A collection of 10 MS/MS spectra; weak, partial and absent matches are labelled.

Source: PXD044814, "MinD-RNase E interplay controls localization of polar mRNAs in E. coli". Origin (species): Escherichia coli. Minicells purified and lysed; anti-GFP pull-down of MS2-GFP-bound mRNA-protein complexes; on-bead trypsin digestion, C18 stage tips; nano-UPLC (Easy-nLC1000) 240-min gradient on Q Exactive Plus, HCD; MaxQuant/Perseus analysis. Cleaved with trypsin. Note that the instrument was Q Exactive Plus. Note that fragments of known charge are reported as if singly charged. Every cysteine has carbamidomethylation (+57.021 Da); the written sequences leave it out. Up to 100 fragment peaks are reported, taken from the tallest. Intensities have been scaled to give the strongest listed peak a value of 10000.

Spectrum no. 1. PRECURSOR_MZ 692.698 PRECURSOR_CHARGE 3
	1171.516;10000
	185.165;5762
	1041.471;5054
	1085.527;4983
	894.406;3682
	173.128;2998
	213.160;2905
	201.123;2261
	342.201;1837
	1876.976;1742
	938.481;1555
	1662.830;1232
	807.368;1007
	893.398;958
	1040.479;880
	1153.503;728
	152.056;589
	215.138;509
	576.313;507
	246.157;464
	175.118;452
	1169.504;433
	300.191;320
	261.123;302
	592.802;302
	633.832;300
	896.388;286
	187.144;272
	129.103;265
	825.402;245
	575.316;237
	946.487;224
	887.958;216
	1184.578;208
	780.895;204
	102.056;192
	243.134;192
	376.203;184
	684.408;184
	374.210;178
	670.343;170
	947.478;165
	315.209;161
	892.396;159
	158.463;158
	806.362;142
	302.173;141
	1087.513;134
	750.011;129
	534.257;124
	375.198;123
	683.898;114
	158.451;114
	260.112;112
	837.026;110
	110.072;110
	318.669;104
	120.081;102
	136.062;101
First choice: TVAAQQVARLESAM[Oxidation]CLRR (prob. 0.60)
Explained peaks: 102.056 is E immonium, 173.128 is a2, 175.118 is y1, 201.123 is b2, 575.316 is b11-H2O²⁺, 892.396 is y7-NH3, 938.481 is y16²⁺

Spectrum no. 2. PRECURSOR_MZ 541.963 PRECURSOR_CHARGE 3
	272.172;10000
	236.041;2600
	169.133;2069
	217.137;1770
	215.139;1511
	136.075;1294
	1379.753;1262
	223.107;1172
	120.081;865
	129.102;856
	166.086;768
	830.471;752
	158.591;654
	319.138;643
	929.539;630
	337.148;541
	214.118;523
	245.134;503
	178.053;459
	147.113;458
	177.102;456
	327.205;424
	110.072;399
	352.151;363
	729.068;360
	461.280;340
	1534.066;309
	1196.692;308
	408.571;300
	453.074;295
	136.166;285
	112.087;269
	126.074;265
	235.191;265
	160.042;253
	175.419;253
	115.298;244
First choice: IMTSYVVGQALKADK (prob. 0.90)
PTMs: none
Explained peaks: 129.102 is y1-H2O, 136.075 is Y immonium, 147.113 is y1, 217.137 is a2, 245.134 is b2, 352.151 is internal-TSY, 830.471 is y8, 929.539 is y9, 1379.753 is y13

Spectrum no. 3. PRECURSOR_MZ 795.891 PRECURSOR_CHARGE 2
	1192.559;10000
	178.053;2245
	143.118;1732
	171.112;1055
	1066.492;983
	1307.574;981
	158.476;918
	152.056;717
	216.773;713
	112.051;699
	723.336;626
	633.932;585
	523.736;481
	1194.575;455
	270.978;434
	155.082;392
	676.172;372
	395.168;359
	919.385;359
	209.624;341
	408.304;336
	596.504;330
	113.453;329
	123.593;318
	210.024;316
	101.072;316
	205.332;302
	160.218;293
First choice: GLIDPGESVYEAANR (prob. 0.90)
PTMs: none
Explained peaks: 143.118 is a2, 155.082 is internal-PG, 171.112 is b2, 723.336 is y6, 1192.559 is y11, 1307.574 is y12

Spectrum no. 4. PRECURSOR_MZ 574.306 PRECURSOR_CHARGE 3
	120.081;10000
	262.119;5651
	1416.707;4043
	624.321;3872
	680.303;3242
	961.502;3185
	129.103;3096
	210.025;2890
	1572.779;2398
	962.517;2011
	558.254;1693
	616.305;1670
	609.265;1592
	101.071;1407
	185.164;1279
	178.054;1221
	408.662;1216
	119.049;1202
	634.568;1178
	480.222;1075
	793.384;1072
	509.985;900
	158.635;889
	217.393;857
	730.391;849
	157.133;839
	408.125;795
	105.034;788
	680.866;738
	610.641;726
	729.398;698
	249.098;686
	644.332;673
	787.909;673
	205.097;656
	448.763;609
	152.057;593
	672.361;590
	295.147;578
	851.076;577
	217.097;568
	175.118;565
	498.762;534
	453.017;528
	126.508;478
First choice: FNVLASQPADFDRIK (prob. 0.90)
PTMs: none
Explained peaks: 101.071 is Q immonium, 120.081 is F immonium, 129.103 is y1-H2O, 262.119 is b2, 624.321 is y11²⁺, 672.361 is y12-NH3²⁺, 680.866 is y12²⁺, 730.391 is y13²⁺, 787.909 is b14²⁺, 961.502 is y8

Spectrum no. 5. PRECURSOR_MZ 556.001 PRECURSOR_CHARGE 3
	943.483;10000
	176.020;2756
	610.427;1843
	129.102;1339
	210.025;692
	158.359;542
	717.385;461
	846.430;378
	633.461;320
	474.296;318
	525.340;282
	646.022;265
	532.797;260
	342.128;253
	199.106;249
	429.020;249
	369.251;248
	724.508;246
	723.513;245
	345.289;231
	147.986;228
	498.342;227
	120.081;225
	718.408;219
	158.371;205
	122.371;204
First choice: IKLVGVIPEDQSVLR (prob. 0.90)
PTMs: none
Explained peaks: 342.128 is internal-PED, 369.251 is internal-LVGV, 474.296 is y4, 610.427 is b6, 717.385 is y6, 723.513 is b7, 846.430 is y7, 943.483 is y8

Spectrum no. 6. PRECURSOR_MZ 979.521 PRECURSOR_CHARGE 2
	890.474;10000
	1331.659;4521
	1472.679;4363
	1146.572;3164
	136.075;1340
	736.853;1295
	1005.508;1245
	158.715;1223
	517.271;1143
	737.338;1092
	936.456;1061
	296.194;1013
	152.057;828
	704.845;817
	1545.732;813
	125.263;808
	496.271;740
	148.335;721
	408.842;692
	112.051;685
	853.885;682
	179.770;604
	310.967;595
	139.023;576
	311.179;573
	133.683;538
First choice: LSIVDVNAGAQPLYNQQK (prob. 0.60)
Explained peaks: 136.075 is Y immonium, 296.194 is b3-H2O, 517.271 is y4, 890.474 is y7, 1146.572 is y10, 1331.659 is y12

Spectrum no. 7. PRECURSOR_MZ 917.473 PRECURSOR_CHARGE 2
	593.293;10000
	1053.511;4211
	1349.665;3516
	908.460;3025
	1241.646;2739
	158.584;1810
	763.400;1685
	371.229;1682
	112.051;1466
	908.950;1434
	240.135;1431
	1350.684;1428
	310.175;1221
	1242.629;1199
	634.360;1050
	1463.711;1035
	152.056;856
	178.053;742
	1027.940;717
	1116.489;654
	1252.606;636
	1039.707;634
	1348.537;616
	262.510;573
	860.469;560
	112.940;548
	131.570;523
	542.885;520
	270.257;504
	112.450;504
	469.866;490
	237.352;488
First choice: EKINPAGAPTYVPGEYK (prob. 0.90)
PTMs: none
Explained peaks: 240.135 is b2-H2O, 310.175 is y2, 371.229 is b3, 593.293 is y5, 763.400 is b8-H2O, 860.469 is b9-H2O, 908.460 is precursor-H2O²⁺, 908.950 is precursor-NH3²⁺, 1053.511 is y9, 1241.646 is b12, 1252.606 is y12, 1349.665 is y13, 1463.711 is y14

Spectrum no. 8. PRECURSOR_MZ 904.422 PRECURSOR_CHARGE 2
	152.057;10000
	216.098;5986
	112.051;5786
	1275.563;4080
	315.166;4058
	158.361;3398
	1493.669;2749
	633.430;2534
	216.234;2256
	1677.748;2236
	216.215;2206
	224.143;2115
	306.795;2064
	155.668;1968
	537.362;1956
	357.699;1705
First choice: TNVAFSDFTPTEYSTK (prob. 0.60)
Explained peaks: 216.098 is b2, 315.166 is b3, 1275.563 is y11, 1493.669 is y13

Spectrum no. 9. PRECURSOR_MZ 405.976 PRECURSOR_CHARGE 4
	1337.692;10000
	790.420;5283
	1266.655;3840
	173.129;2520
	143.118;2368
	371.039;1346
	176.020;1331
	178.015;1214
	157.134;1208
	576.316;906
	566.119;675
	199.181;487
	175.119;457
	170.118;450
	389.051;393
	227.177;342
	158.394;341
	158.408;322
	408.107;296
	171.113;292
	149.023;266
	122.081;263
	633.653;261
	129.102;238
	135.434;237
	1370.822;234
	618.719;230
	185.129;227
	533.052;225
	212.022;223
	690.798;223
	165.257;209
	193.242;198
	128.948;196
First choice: LAVADNEHLRDVLR (prob. 0.90)
PTMs: none
Explained peaks: 143.118 is internal-AV-CO, 157.134 is a2, 171.113 is internal-AV, 175.119 is y1, 185.129 is b2, 576.316 is y9²⁺, 1266.655 is y10, 1337.692 is y11

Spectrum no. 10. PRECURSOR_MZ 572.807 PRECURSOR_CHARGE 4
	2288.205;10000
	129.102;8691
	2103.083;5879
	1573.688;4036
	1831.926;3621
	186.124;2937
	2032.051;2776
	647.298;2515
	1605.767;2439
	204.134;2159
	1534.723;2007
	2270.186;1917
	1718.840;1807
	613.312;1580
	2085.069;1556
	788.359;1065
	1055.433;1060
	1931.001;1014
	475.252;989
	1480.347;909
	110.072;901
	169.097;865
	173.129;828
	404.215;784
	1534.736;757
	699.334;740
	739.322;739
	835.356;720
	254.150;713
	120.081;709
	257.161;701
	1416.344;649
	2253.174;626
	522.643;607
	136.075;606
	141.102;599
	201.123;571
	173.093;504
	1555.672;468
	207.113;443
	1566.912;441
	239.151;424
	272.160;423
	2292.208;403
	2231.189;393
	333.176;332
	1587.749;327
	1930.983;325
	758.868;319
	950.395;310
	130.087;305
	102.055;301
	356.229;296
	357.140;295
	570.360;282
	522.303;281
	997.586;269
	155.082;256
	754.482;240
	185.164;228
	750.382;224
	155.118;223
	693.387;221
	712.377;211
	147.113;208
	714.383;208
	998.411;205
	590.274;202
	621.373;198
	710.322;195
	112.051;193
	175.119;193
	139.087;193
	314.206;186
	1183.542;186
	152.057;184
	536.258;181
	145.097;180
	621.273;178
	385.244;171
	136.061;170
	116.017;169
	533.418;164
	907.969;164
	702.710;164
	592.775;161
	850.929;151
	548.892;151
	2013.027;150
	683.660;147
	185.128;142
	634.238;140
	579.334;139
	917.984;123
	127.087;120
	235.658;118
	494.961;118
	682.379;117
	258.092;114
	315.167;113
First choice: GKATVILAHTIKGYGMGDAAEGK (prob. 0.99)
PTMs: none
Explained peaks: 102.055 is E immonium, 110.072 is H immonium, 120.081 is b3-H2O²⁺, 129.102 is y1-H2O, 130.087 is y1-NH3, 136.075 is Y immonium, 145.097 is internal-AT-CO, 147.113 is y1, 155.082 is internal-AT-H2O, 169.097 is b2-NH3, 173.093 is internal-AT, 173.129 is internal-TV-CO, 185.128 is internal-LA, 186.124 is b2, 201.123 is internal-TV, 204.134 is y2, 239.151 is b3-H2O, 254.150 is internal-ATV-H2O, 257.161 is b3, 272.160 is internal-ATV, 314.206 is internal-TVI, 315.167 is y3-H2O, 333.176 is y3, 385.244 is internal-ATVI, 404.215 is y4, 475.252 is y5, 570.360 is b6, 590.274 is y6, 647.298 is y7, 699.334 is y14²⁺, 754.482 is b8, 758.868 is y15-H2O²⁺, 835.356 is y9, 850.929 is y17-H2O²⁺, 907.969 is y18-NH3²⁺, 998.411 is y10, 1055.433 is y11, 1183.542 is y12, 1534.736 is y15, 1587.749 is y16-H2O, 1605.767 is y16, 1718.840 is y17, 1831.926 is y18, 1931.001 is y19, 2032.051 is y20, 2085.069 is b21, 2103.083 is y21, 2231.189 is y22, 2288.205 is precursor